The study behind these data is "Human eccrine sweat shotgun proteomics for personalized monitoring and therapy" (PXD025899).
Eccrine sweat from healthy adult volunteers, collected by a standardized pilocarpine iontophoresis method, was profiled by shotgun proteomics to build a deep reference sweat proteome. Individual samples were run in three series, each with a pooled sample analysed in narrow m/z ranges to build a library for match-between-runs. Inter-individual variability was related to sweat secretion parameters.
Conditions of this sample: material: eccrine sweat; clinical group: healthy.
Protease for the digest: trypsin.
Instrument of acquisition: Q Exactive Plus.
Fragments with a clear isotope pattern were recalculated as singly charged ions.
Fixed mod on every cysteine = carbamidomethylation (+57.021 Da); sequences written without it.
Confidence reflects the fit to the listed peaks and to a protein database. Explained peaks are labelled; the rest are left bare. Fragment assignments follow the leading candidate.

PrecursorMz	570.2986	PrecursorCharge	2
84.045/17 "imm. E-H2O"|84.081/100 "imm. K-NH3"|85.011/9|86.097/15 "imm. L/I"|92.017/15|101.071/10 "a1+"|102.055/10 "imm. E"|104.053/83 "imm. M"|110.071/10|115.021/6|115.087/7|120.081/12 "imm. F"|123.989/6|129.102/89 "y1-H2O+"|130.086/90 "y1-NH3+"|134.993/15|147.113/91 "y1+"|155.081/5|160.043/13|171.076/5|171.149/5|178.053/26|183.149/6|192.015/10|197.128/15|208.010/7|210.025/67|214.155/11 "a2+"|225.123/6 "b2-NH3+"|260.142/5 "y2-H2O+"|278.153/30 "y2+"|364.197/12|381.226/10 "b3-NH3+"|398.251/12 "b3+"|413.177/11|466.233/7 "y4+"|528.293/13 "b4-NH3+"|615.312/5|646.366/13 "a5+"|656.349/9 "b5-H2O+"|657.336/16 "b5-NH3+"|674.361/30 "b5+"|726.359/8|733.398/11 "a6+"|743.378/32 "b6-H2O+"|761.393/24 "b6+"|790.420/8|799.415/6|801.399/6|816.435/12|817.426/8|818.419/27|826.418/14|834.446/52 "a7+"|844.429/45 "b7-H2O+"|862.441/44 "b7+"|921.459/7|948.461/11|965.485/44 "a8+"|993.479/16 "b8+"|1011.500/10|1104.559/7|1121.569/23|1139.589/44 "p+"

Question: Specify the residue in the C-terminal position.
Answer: Lysine (K)

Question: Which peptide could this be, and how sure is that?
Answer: QLRFESTMK
Estimated confidence: near certain, 99%